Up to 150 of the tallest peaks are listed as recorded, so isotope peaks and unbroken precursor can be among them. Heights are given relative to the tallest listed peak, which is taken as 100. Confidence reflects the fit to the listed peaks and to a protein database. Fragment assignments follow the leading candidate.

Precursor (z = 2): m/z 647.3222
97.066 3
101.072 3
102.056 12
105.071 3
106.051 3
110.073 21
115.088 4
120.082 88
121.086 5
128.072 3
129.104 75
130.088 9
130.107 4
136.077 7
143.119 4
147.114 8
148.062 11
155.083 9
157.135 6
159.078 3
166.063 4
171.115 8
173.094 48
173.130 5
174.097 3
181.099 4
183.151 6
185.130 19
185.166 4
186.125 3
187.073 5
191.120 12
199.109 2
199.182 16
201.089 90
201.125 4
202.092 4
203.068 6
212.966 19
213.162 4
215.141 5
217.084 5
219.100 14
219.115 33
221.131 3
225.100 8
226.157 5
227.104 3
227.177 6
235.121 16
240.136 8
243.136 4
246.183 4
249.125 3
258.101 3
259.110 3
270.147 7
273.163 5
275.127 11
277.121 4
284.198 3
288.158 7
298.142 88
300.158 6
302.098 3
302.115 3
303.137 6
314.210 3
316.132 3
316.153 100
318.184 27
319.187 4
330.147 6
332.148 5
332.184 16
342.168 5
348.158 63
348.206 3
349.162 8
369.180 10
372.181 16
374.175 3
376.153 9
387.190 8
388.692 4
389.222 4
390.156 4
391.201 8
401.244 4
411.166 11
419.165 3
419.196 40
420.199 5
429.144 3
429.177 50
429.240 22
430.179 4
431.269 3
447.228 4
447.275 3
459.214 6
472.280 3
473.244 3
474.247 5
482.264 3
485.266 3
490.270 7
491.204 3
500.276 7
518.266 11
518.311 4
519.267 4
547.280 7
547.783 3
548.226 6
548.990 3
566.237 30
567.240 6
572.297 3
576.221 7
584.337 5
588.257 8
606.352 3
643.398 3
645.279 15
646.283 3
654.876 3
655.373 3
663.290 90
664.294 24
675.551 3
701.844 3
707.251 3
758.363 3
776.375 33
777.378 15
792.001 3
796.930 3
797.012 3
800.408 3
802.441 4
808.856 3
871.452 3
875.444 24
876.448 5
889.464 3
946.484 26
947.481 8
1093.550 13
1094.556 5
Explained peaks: 429.177 y4; 566.237 y5; 663.290 y6; 332.148 y6^2+; 776.375 y7; 388.692 y7^2+; 875.444 y8; 946.484 y9; 1093.550 y10; 547.280 y10^2+; 201.089 b2; 348.158 b3; 419.196 b4; 518.266 b5; 187.073 y2-H2O; 411.166 y4-H2O; 548.226 y5-H2O; 645.279 y6-H2O; 758.363 y7-H2O; 330.147 b3-H2O; 173.094 a2; 391.201 a4; 490.270 a5; 143.119 internal-AV-CO; 171.115 internal-AV; 185.166 internal-VL-CO; 191.120 internal-FA-CO; 213.162 internal-VL; 217.084 internal-SE; 219.115 internal-FA; 225.100 internal-HS; 235.121 internal-PH; 249.125 internal-EF-CO; 259.110 internal-EF-H2O; 275.127 internal-HH; 277.121 internal-EF; 284.198 internal-AVL; 318.184 internal-FAV; 348.206 internal-LPH; 372.181 internal-PHH; 431.269 internal-FAVL; 447.228 internal-EFAV; 447.275 internal-VLPH; 459.214 internal-PHHS; 485.266 internal-LPHH; 491.204 internal-HHSE; 588.257 internal-PHHSE; 102.056 imm(E); 110.073 imm(H); 120.082 imm(F); 121.086 imm(F) iso1; 174.097 a2 iso1; 202.092 b2 iso1; 319.187 internal-FAV iso1; 349.162 b3 iso1; 420.199 b4 iso1; 430.179 y4 iso1; 519.267 b5 iso1; 547.783 y10^2+ iso1; 567.240 y5 iso1; 646.283 y6-H2O iso1; 664.294 y6 iso1; 777.378 y7 iso1; 876.448 y8 iso1; 947.481 y9 iso1; 1094.556 y10 iso1
Candidate sequences:
1) AEFAVLPHHSEG, probability 99%
Elemental formula: C58H84N16O18
Calculated mass: 1292.6149 Da
Precursor error: +11.5 ppm
Matched intensity: 59%
Protein: Extracellular matrix organizing protein FRAS1 (FRAS1, Q86XX4)
Position in protein: 15-26
Organism: Homo sapiens

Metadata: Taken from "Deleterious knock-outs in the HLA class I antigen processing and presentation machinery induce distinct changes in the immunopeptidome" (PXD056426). Sample: Homo sapiens. Enzyme field: none; sample not digested. Which instrument and fragmentation? Q Exactive HF and HCD.